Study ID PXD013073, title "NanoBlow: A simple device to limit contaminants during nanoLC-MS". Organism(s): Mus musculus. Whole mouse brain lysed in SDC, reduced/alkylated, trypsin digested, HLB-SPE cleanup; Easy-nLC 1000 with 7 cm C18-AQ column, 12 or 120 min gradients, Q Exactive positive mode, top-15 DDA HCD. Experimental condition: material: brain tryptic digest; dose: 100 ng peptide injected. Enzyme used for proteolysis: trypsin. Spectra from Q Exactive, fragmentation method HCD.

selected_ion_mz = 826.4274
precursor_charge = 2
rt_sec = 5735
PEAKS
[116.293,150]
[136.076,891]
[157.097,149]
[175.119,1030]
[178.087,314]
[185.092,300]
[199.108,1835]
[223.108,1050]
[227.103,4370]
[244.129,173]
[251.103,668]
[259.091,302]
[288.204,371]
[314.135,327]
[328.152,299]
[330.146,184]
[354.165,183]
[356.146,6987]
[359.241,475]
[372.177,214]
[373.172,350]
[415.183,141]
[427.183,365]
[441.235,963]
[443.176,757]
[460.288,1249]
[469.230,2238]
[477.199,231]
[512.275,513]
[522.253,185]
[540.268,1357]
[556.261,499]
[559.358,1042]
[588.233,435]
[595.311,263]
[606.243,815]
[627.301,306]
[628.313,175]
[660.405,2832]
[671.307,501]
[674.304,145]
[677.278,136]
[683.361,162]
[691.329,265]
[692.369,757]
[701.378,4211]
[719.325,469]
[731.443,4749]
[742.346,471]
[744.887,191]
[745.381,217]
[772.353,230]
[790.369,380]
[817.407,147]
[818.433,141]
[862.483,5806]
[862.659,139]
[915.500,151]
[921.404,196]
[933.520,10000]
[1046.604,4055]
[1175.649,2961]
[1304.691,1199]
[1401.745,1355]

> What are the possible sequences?
YSPEEIAMATVTALR [very strong]

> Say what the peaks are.
136.076 -> imm. Y | 157.097 -> internal SP-CO | 175.119 -> y1 | 185.092 -> internal SP | 199.108 -> internal PE-CO | 223.108 -> a2 | 227.103 -> internal PE | 251.103 -> b2 | 259.091 -> internal EE | 288.204 -> y2 | 314.135 -> internal SPE | 330.146 -> b3-H2O | 354.165 -> internal EEI-H2O | 356.146 -> internal PEE | 359.241 -> y3 | 372.177 -> internal EEI | 443.176 -> internal SPEE | 460.288 -> y4 | 469.230 -> internal PEEI | 477.199 -> b4 | 540.268 -> internal PEEIA | 559.358 -> y5 | 588.233 -> b5-H2O | 606.243 -> b5 | 660.405 -> y6 | 671.307 -> internal PEEIAM | 691.329 -> a6 | 692.369 -> y13-H2O++ | 701.378 -> y13++ | 719.325 -> b6 | 731.443 -> y7 | 744.887 -> y14++ | 772.353 -> b7-H2O | 790.369 -> b7 | 862.483 -> y8 | 921.404 -> b8 | 933.520 -> y9 | 1046.604 -> y10 | 1175.649 -> y11 | 1304.691 -> y12 | 1401.745 -> y13

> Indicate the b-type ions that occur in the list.
b2, b4, b5, b6, b7 and b8.

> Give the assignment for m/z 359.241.
Ion: y3. m/z: 359.241. Corresponds to the last 3 residues (ALR), charge 1+.

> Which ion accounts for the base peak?
At m/z 933.520 the ion is y9, which denotes the last 9 residues (AMATVTALR), charge 1+.

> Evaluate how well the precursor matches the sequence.
+7.0 ppm, based on a calculated m/z of 826.4216.